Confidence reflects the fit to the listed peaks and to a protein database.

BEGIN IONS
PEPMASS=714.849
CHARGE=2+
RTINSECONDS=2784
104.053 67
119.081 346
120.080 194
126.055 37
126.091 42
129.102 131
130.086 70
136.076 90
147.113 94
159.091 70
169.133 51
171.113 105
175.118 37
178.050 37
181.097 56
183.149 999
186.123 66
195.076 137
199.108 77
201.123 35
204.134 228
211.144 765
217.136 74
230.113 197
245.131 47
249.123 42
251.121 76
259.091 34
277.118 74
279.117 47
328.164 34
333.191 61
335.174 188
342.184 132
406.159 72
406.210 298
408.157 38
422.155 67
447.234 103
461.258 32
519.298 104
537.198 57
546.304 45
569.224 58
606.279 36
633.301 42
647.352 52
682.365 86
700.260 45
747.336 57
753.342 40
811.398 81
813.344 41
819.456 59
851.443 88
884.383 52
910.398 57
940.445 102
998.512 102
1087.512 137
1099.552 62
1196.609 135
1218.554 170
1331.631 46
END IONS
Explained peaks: 147.11 [y1 +K] | 204.13 [y2 +G] | 335.17 [y3 +M] | 406.21 [y4 +A] | 519.30 [y5 +I] | 682.37 [y6 +Y] | 811.40 [y7 +E] | 940.45 [y8 +E] | 1087.51 [y9 +F] | 1218.55 [y10 +M] | 1331.63 [y11 +L] | 211.14 [b2 +PL] | 342.18 [b3 +M] | 747.34 [b6 +FEE] | 910.40 [b7 +Y] | 129.10 [y1-H2O] | 130.09 [y1-NH3] | 186.12 [y2-H2O] | 183.15 [a2] | 217.14 [int(LM-CO)] | 245.13 [int(LM)] | 249.12 [int(FE-CO)] | 251.12 [int(MF-CO)] | 259.09 [int(EE)] | 277.12 [int(FE)] | 279.12 [int(MF)] | 406.16 [int(FEE)] | 408.16 [int(MFE)] | 422.16 [int(EEY)] | 537.20 [int(MFEE)] | 569.22 [int(FEEY)] | 104.05 [imm M] | 120.08 [imm F] | 136.08 [imm Y]
Top hit: PLMFEEYIAMGK, very high, 99%
Mods: none; Chemical formula: C66H101N13O18S2; Share of listed intensity explained: 68%; Backbone bonds with an ion: 11 of 11; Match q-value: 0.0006; Protein: Larval serum protein 1 alpha chain (Lsp1alpha, P11995); Protein positions: 49-60; Neutral mass: 1427.683 Da; Specificity: one end was not made by the enzyme

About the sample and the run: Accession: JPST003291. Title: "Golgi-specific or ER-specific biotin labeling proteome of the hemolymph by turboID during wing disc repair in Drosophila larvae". The sample derives from Drosophila melanogaster. Larval hemolymph was collected; biotinylated proteins were captured on NeutrAvidin beads, trypsin-digested and desalted on SDB tips. Peptides ran on EASY-nLC 1200 with a C18 nano column and Q Exactive in data-dependent mode, with label-free quantification. The proteins underwent trypsin digestion. Peptides were fragmented with HCD and the spectra were recorded on Q Exactive.